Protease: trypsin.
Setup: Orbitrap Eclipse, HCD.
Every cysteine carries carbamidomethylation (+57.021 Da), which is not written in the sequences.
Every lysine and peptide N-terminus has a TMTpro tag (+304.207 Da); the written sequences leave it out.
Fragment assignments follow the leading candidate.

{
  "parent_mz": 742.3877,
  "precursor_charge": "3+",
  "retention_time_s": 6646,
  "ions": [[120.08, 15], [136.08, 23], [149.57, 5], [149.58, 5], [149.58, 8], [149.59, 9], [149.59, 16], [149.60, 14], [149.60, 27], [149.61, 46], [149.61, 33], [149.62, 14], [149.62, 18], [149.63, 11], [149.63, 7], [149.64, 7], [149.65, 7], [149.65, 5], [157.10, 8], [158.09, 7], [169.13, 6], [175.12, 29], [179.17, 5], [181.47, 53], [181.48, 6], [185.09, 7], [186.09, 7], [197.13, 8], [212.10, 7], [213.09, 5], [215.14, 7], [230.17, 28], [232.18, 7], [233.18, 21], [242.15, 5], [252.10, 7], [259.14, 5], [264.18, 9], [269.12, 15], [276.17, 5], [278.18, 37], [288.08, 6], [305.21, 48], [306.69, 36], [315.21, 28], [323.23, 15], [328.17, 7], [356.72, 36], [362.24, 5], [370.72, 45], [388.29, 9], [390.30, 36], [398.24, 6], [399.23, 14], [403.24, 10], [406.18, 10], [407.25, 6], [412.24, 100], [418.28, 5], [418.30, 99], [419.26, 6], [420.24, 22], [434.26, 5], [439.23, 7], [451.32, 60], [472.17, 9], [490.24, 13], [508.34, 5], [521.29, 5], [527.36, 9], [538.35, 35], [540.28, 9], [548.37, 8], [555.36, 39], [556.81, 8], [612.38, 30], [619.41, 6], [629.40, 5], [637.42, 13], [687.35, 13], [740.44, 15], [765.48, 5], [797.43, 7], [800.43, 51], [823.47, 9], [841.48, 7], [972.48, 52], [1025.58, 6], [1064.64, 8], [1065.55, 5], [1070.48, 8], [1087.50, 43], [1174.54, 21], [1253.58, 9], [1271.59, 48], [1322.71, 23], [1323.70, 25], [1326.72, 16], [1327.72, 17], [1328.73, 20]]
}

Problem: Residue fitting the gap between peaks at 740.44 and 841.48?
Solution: The spacing of 101.04 matches threonine (T), whose residue mass is 101.05.

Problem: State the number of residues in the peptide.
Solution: 17 residues long.

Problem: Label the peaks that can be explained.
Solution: {"175.12": "y1 +R", "276.17": "y2 +T", "439.23": "y3 +Y", "540.28": "y4 +T", "687.35": "y5 +F", "800.43": "y6 +I", "972.48": "y8 +GD", "1087.50": "y9 +D", "1174.54": "y10 +S", "1271.59": "y11 +P", "418.30": "b1 +I", "555.36": "b2 +H", "278.18": "b2(2+)", "612.38": "b3 +G", "306.69": "b3(2+)", "740.44": "b4 +Q", "370.72": "b4(2+)", "841.48": "b5 +T", "158.09": "y1-NH3", "259.14": "y2-NH3", "1070.48": "y9-NH3", "1253.58": "y11-H2O", "823.47": "b5-H2O", "412.24": "b5-H2O(2+)", "390.30": "a1", "527.36": "a2", "157.10": "internal PS-CO", "185.09": "internal PS", "186.09": "internal GQ", "197.13": "internal TI-H2O", "215.14": "internal TI", "288.08": "internal DGD", "472.17": "internal PSDGD", "120.08": "Imm-F", "136.08": "Imm-Y", "305.21": "tag ion"}

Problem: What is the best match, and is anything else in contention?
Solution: IHGQTIPSDGDIFTYTR, probability 99%

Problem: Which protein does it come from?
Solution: Aldehyde dehydrogenase 1A1 (Aldh1a1, P24549, Mus musculus), residues 140 to 156.